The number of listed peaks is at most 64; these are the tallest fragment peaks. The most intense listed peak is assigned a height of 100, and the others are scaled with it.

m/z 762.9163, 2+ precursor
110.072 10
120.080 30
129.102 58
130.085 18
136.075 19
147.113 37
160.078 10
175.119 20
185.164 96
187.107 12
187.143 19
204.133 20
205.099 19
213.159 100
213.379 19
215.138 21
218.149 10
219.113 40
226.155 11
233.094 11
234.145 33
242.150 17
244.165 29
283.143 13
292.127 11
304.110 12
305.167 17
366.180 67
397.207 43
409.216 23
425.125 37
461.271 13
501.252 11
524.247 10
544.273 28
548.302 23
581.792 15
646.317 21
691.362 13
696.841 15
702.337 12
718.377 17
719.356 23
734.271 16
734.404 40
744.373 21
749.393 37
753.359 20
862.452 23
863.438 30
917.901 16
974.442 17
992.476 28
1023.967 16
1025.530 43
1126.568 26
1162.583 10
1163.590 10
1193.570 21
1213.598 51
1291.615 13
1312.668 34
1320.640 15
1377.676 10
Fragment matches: 129.10 is y(1)-18; 130.09 is y(1)-17; 136.08 is imm. Y; 147.11 is y(1); 185.16 is a(2); 213.16 is b(2); 461.27 is y(5); 548.30 is y(6); 734.40 is y(8); 862.45 is y(9); 1025.53 is y(10); 1126.57 is y(11); 1213.60 is y(12); 1312.67 is y(13)
Plausible peptides:
1. VIVSTYQSVSGTGVK: firm, 99%
Theoretical neutral mass: 1523.8195 Da; Error: -1.0 ppm

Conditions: organism=Maribacter sp. MAR_2009_72. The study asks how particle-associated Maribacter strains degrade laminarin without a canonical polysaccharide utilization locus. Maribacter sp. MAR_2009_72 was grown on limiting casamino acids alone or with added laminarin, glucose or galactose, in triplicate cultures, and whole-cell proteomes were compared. Recorded for this sample: strain: MAR_2009_72 (DSM 29384); material: cells; medium: HaHa_100V with 0.3 g/L casamino acids; treatment: galactose; dose: 2 g/L; time: harvest at OD600 0.25. Digested with trypsin. Fragmentation by HCD; spectra measured on Q Exactive HF.